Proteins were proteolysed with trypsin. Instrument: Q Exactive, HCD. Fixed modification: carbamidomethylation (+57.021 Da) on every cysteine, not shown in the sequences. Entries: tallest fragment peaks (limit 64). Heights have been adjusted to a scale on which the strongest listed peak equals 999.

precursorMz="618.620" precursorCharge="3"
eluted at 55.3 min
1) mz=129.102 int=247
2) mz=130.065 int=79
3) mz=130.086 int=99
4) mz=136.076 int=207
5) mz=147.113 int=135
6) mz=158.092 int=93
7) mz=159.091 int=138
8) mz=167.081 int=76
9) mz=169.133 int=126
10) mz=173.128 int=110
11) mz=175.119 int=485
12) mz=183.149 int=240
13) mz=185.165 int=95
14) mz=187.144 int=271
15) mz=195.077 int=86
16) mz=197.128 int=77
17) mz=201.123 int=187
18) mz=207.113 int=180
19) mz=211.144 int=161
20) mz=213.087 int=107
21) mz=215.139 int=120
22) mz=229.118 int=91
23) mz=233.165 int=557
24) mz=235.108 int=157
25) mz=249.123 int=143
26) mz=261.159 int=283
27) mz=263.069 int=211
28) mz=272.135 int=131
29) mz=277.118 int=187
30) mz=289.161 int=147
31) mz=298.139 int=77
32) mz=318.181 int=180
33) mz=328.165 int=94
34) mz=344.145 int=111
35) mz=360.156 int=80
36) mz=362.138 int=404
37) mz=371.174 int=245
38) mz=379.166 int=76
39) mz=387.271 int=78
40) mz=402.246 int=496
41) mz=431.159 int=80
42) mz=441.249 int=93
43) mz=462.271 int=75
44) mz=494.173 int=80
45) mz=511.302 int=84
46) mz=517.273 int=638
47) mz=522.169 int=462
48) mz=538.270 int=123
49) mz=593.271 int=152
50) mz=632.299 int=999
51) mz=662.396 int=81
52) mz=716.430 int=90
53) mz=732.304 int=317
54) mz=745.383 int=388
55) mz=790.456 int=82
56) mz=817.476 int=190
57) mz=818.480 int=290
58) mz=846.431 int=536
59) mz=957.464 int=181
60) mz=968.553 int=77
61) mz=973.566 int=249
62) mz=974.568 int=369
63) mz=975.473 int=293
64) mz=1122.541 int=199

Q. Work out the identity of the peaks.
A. 158.092 -> y1-NH3, 175.119 -> y1, 183.149 -> internal-PL-CO, 187.144 -> internal-TL-CO, 197.128 -> internal-TL-H2O, 201.123 -> internal-LD-CO, 211.144 -> internal-PL, 215.139 -> internal-TL, 229.118 -> internal-LD, 249.123 -> internal-FE-CO, 263.069 -> b2, 272.135 -> y2-NH3, 277.118 -> internal-FE, 289.161 -> y2, 298.139 -> b3-CH4SO, 344.145 -> internal-LDD, 362.138 -> b3, 371.174 -> internal-CPL, 402.246 -> y3, 494.173 -> a4, 517.273 -> y4, 522.169 -> b4, 632.299 -> y5, 732.304 -> b6, 745.383 -> y6, 846.431 -> y7, 957.464 -> y8-H2O, 975.473 -> y8, 1122.541 -> y9

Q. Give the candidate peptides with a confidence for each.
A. M[Oxidation]DVCPLFETLDDLNR [near certain]
Probably co-isolated: LFGVTTLDVIR, 2+, precursor 617.36. Ions: 261.159 -> b2, 318.181 -> b3, 387.271 -> y3, 716.430 -> y6, 817.476 -> y7, 973.566 -> y9